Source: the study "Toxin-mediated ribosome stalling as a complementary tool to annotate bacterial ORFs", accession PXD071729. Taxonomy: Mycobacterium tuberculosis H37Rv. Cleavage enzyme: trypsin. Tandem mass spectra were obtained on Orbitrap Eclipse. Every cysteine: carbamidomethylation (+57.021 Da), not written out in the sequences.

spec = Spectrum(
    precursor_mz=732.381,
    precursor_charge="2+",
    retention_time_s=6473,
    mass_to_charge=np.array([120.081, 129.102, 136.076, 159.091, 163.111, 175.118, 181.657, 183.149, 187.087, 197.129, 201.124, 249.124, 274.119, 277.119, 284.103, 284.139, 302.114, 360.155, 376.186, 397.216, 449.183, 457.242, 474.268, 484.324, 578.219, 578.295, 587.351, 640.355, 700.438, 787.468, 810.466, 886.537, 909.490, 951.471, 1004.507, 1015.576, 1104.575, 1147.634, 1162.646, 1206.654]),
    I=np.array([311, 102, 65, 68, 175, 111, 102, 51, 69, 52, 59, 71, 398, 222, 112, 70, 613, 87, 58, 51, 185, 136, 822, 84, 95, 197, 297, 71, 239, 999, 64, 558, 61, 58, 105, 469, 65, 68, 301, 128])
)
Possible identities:
  DWFEVSLIPTTR	99%
Modified residues: none; Chemical formula: C68H102N16O20; Theoretical neutral mass: 1462.7456 Da; Explained intensity: 78%; Cleavages seen: 8 of 11; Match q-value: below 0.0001; Protein: Riboflavin synthase (ribE, P9WK35); Neutral mass: 1462.747 Da
Assigned peaks: 120.081: immonium F, 159.091: immonium W, 175.118: y1+, 201.124: internal SL, 249.124: internal FE-CO, 274.119: a2+, 277.119: internal FE, 284.103: b2-H2O+, 302.114: b2+, 376.186: internal FEV, 449.183: b3+, 457.242: y4-NH3+, 474.268: y4+, 578.219: b4+, 587.351: y5+, 700.438: y6+, 787.468: y7+, 886.537: y8+, 1015.576: y9+, 1162.646: y10+